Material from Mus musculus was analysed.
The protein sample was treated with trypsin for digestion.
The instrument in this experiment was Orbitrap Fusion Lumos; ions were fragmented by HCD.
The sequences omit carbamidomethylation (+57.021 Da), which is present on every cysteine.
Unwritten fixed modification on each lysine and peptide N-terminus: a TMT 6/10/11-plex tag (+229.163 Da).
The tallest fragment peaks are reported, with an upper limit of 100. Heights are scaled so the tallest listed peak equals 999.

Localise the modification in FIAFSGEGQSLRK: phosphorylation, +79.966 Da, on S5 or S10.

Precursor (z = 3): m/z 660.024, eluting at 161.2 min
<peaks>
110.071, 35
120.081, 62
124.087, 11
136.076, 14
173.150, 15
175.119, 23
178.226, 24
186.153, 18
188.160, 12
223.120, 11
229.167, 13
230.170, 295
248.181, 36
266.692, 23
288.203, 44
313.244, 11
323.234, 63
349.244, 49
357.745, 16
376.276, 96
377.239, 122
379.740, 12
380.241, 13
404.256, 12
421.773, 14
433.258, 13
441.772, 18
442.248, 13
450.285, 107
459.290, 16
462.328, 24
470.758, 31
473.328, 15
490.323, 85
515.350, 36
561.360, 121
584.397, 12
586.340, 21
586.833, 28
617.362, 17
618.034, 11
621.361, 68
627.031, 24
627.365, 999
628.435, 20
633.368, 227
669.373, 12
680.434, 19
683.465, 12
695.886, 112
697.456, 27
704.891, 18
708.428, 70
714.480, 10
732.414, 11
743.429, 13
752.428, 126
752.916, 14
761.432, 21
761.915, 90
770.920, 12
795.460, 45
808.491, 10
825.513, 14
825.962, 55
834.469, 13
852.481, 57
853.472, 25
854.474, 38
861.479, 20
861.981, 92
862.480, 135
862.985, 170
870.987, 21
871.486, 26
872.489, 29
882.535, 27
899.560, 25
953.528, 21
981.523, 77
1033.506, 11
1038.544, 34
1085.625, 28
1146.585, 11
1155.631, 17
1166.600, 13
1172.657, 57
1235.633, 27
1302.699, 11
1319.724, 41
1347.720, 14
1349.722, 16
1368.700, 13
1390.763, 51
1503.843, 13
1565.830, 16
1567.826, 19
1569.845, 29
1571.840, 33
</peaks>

Take b5 at 795.460, b6 at 852.481 and b7 at 981.523: this evidence fits S10 and not S5. site: S10 | peptide: FIAFSGEGQS(ph)LRK.

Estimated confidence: confident
Peak labels: {"y1": 376.28, "y2 2+": 266.69, "y3 2+": 323.23, "y5 2+": 470.76, "b1": 377.24, "b2": 490.32, "b3": 561.36, "b4": 708.43, "b5": 795.46, "b6": 852.48, "b7": 981.52, "b8": 1038.54, "b9": 1166.60, "y2-NH3": 515.35, "y3-NH3": 628.44, "y4-H3PO4": 714.48, "y4-H3PO4 2+": 357.75, "y5-H3PO4 2+": 421.77, "y6-H3PO4": 899.56, "y6-H3PO4 2+": 450.29, "y8-H3PO4": 1085.63, "y9-H3PO4": 1172.66, "y9-H3PO4 2+": 586.83, "y10-H3PO4": 1319.72, "y11-H3PO4": 1390.76, "y11-H3PO4 2+": 695.89, "y12-H3PO4": 1503.84, "y12-H3PO4 2+": 752.43, "b6-H2O": 834.47, "b10-H3PO4": 1235.63, "b12-H3PO4 2+": 752.92, "a1": 349.24, "a2": 462.33, "a4": 680.43, "a7": 953.53, "p-H3PO4 3+": 627.37, "immonium F": 120.08, "cleaved tag": 230.17}